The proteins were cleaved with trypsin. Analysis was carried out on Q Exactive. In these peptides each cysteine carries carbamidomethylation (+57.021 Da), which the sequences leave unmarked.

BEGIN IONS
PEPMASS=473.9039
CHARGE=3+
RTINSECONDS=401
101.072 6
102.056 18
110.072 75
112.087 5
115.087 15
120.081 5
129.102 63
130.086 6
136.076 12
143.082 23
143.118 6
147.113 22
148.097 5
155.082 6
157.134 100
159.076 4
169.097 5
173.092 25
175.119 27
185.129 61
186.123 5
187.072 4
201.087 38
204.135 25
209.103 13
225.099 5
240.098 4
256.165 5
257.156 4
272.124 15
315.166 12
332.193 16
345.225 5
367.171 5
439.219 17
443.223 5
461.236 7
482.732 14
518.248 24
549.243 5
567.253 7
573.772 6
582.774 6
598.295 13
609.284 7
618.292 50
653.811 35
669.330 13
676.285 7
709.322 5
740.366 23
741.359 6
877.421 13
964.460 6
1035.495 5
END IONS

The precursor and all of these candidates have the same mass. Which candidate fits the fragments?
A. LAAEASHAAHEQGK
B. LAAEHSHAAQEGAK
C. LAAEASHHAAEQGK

A, peptide LAAEASHAAHEQGK.

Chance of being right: 0.99
Peak identities: 101.072 = imm(Q), 102.056 = imm(E), 110.072 = imm(H), 115.087 = int(AA-28), 129.102 = y1-18, 130.086 = y1-17, 143.082 = int(AA), 147.113 = y1, 157.134 = a2, 159.076 = int(AS), 173.092 = int(AE-28), 185.129 = b2, 186.123 = y2-18, 201.087 = int(AE), 204.135 = y2, 209.103 = int(HA), 225.099 = int(SH), 256.165 = b3, 272.124 = int(AAE), 315.166 = y3-17, 332.193 = y3, 367.171 = int(ASHA), 439.219 = y8(2+), 443.223 = y4-18, 461.236 = y4, 482.732 = y9(2+), 518.248 = y10(2+), 573.772 = y11-18(2+), 582.774 = y11(2+), 598.295 = y5, 609.284 = y12-18(2+), 618.292 = y12(2+), 653.811 = y13(2+), 669.330 = y6, 740.366 = y7, 877.421 = y8, 964.460 = y9, 1035.495 = y10